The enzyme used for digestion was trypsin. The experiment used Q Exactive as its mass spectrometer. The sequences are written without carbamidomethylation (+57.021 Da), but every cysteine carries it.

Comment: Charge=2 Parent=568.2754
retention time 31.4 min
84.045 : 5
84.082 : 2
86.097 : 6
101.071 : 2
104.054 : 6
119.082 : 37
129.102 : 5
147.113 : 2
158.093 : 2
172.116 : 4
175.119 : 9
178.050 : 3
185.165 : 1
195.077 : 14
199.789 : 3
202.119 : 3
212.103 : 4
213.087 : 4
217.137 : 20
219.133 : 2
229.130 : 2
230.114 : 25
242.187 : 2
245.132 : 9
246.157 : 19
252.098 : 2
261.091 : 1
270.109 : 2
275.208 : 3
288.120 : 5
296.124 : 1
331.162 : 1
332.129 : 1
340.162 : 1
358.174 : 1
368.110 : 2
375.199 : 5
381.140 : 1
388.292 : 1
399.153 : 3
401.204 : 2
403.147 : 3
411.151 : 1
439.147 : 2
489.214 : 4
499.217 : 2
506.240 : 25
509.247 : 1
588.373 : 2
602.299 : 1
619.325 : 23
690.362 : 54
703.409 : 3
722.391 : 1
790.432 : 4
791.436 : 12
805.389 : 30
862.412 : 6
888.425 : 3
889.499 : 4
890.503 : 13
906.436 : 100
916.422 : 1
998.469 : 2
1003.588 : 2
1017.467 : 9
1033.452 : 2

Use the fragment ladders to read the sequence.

The precursor has m/z 568.2754 and charge 2+, which gives a neutral mass of 1134.536 Da.

Start at 19.018 (water plus a proton) and follow the y series from the C-terminus:
y1 175.119: +156.101 = R
y2 246.157: +71.038 = A
y3 375.199: +129.042 = E
y4 506.240: +131.041 = M
y5 619.325: +113.085 = L/I
y6 690.362: +71.037 = A
y7 805.389: +115.027 = D
y8 906.436: +101.047 = T
End of the y ladder to MH+: 229.11 = maybe Q + T; order not shown

b series, read from the N-terminus, starting from a proton (1.007):
b2 230.114: +229.107 = maybe Q + T; order not shown
b3 331.162: +101.048 = T

Reading, N- to C-terminus: (229.107 Da)TDALMEAR (unresolved stretches are given as masses). I and L are not distinguished.

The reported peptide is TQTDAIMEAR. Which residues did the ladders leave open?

229.107 Da is TQ, whose residues add up to 229.106.
Its calculated mass is 1134.534 Da, and the precursor gives 1134.536.

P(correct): 99%
Annotation: 175.119 is y1, 246.157 is y2, 375.199 is y3, 506.240 is y4, 619.325 is y5, 690.362 is y6, 805.389 is y7, 906.436 is y8, 230.114 is b2, 331.162 is b3, 158.093 is y1-17, 229.130 is y2-17, 358.174 is y3-17, 489.214 is y4-17, 602.299 is y5-17, 888.425 is y8-18, 1017.467 is y9-17, 212.103 is b2-18, 213.087 is b2-17, 499.217 is b5-18, 202.119 is a2, 261.091 is int(ME), 270.109 is int(TDA-18), 288.120 is int(TDA), 332.129 is int(MEA), 401.204 is int(TDAI), 84.045 is Imm-E-18, 86.097 is Imm-L/I, 101.071 is Imm-Q, 104.054 is Imm-M
Apparently also in the isolation window: MLVSDAELKK (2+), giving 147.113 is y1, 245.132 is b2, 275.208 is y2, 388.292 is y3, 588.373 is y5, 790.432 is y7, 889.499 is y8